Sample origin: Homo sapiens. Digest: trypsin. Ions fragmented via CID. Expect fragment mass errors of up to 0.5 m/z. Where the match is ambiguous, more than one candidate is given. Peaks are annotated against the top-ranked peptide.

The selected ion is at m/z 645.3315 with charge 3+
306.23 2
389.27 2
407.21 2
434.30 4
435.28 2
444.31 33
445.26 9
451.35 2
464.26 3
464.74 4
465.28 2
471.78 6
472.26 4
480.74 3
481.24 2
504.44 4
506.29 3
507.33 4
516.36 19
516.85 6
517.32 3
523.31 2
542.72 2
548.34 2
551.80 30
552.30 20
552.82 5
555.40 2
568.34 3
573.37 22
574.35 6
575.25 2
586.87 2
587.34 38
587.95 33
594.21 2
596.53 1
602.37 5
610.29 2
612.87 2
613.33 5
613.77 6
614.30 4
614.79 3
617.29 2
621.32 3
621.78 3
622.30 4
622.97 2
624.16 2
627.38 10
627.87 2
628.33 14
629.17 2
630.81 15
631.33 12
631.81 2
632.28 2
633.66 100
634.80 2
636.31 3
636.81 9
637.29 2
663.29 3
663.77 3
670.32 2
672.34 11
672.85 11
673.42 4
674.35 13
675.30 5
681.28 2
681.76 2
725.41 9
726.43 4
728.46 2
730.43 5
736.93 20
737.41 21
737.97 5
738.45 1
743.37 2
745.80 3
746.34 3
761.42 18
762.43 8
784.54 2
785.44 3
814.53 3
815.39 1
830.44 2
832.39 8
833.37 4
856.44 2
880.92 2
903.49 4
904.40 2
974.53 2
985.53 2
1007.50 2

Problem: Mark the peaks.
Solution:
| m/z | ion |
|---|---|
| 444.31 | y(4) |
| 573.37 | y(5) +E |
| 674.35 | y(6) +T |
| 761.42 | y(7) +S |
| 832.39 | y(8) +A |
| 903.49 | y(9) +A |
| 974.53 | y(10) +A |
| 434.30 | b(1) +(tmtpro)-E |
| 602.37 | b(3) +PA |
| 730.43 | b(4) +Q |
| 516.36 | b(7)++ +TEA |
| 551.80 | b(8)++ +A |
| 587.34 | b(9)++ +A |
| 630.81 | b(10)++ +S |
| 672.34 | b(11)-H2O++ |
| 736.93 | b(12)-H2O++ |
| 445.26 | y(4) 13C |
| 675.30 | y(6) 13C |
| 762.43 | y(7) 13C |
| 833.37 | y(8) 13C |
| 904.40 | y(9) 13C |

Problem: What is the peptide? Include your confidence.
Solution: (tmtpro)-EPAQTEAAASTEPATR
Certainty: high

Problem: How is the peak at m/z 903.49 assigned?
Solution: m/z 903.49, ion y(9), the last 9 residues (AASTEPATR), charge 1+.